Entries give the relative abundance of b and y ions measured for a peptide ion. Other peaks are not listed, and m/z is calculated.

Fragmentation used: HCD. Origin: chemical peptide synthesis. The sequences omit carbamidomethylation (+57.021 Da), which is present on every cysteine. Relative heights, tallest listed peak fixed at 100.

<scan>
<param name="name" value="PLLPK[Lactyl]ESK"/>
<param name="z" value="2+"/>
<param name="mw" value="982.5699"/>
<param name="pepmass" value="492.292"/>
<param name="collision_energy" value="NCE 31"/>
<mass_to_charge>660.356 211.144 773.440 147.113 886.524 324.228 234.145 563.304 387.224 363.187 330.682 375.723 750.440 421.281 621.397</mass_to_charge>
<i>100 92 67 28 26 18 12 8 7 6 4 3 2 1 1</i>
<annotation>"y5" "b2" "y6" "y1" "y7" "b3" "y2" "y4" "y6 2+" "y3" "y5 2+" "b6 2+" "b6" "b4" "b5"</annotation>
</scan>

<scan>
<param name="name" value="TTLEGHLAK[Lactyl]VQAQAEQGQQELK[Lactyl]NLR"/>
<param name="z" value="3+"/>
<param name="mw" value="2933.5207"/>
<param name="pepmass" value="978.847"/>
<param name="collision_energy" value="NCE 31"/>
<mass_to_charge>1157.627 402.246 1023.547 1122.615 602.362 175.119 972.547 512.277 1285.686 844.489 715.446 823.431 760.907 288.203 752.394 661.359 1414.729 1250.674 625.841 1485.766 725.388 561.811 203.103 1321.711 1100.606 1449.770 639.310 643.347 1613.824 445.229 1649.849 825.428 1520.807 889.458 1380.712 579.317 1777.908 917.968 1684.861 1046.027 707.868 981.998 320.158 1366.720 1056.556 1110.548 1962.988</mass_to_charge>
<i>100 98 90 78 77 75 62 60 54 52 45 43 39 35 34 32 26 25 24 22 22 22 21 20 20 19 15 13 10 9 8 8 6 6 5 5 5 4 4 2 2 2 1 1 1 1 1</i>
<annotation>"y9" "y3" "b9" "b10" "y4" "y1" "y7" "b9 2+" "y10" "y6" "y5" "b8" "b14 2+" "y2" "b7" "b12 2+" "y11" "b11" "b11 2+" "y12" "b13 2+" "b10 2+" "b2" "b12" "y8" "b13" "b6" "y10 2+" "y13" "b4" "b15" "b15 2+" "b14" "b16 2+" "b24 2+" "y9 2+" "b16" "b17 2+" "y14" "b19 2+" "y11 2+" "b18 2+" "b6 2+" "y23 2+" "y17 2+" "b20 2+" "b18"</annotation>
</scan>

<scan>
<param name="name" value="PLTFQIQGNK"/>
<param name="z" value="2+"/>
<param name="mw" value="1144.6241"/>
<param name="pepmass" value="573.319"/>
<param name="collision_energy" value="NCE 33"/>
<mass_to_charge>147.113 211.144 935.495 446.236 312.192 318.177 559.320 834.447 261.156 687.378</mass_to_charge>
<i>100 82 64 46 44 31 29 24 19 12</i>
<annotation>"y1" "b2" "y8" "y4" "b3" "y3" "y5" "y7" "y2" "y6"</annotation>
</scan>

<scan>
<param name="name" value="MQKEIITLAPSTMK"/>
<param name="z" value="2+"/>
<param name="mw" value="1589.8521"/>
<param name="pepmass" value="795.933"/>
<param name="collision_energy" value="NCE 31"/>
<mass_to_charge>563.286 634.323 260.106 278.153 747.407 147.113 517.244 388.201 466.233 630.328 379.201 602.336 481.273 666.384 722.881 374.207</mass_to_charge>
<i>100 53 52 42 42 28 17 10 8 8 7 4 3 2 1 1</i>
<annotation>"y5" "y6" "b2" "y2" "y7" "y1" "b4" "b3" "y4" "b5" "y3" "y11 2+" "y9 2+" "y12 2+" "b13 2+" "y7 2+"</annotation>
</scan>

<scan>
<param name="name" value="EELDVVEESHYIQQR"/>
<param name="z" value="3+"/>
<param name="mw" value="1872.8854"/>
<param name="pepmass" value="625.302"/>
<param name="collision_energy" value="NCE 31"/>
<mass_to_charge>644.818 751.865 595.283 175.119 431.236 707.383 586.272 259.092 808.407 931.474 530.762 544.320 694.352 466.241 422.725 1060.517 844.442 1189.560 372.177 303.178 487.203 272.664 872.929 1387.696 1288.628 584.262 722.336 814.383</mass_to_charge>
<i>100 82 81 70 67 66 56 43 37 35 34 30 29 29 28 28 27 23 18 13 11 6 6 3 2 2 1 1</i>
<annotation>"y10 2+" "y12 2+" "y9 2+" "y1" "y3" "y5" "b5" "b2" "y13 2+" "y7" "y8 2+" "y4" "y11 2+" "y7 2+" "y6 2+" "y8" "y6" "y9" "b3" "y2" "b4" "y4 2+" "y14 2+" "y11" "y10" "b10 2+" "b12 2+" "b7"</annotation>
</scan>

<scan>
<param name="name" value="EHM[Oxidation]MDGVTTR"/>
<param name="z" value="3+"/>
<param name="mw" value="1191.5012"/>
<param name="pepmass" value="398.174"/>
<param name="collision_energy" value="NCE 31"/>
<mass_to_charge>377.214 175.119 276.167 533.304 717.233 189.111 267.109 414.144 648.331 476.283 545.185 660.212 816.302 238.645 207.576 330.609 324.669 408.654</mass_to_charge>
<i>100 31 17 12 10 9 8 8 4 4 3 2 2 1 1 1 1 1</i>
<annotation>"y3" "y1" "y2" "y5" "b6" "y3 2+" "b2" "b3" "y6" "y4" "b4" "b5" "b7" "y4 2+" "b3 2+" "b5 2+" "y6 2+" "b7 2+"</annotation>
</scan>

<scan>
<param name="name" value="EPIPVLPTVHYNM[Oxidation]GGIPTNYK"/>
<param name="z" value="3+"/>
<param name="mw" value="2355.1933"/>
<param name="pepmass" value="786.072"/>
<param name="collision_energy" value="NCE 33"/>
<mass_to_charge>622.320 854.412 910.954 227.103 1009.014 310.176 1273.588 705.827 424.219 1110.525 1410.647 147.113 849.446 1707.816 755.361 960.488 340.187 525.267 792.425 996.482 425.227</mass_to_charge>
<i>100 50 19 19 16 15 14 14 13 10 10 10 7 6 6 5 4 4 4 3 3</i>
<annotation>"y5" "y15 2+" "y16 2+" "b2" "y18 2+" "y2" "y11" "y12 2+" "y3" "y10" "y12" "y1" "y8" "y15" "y13 2+" "y17 2+" "b3" "y4" "y7" "y9" "y8 2+"</annotation>
</scan>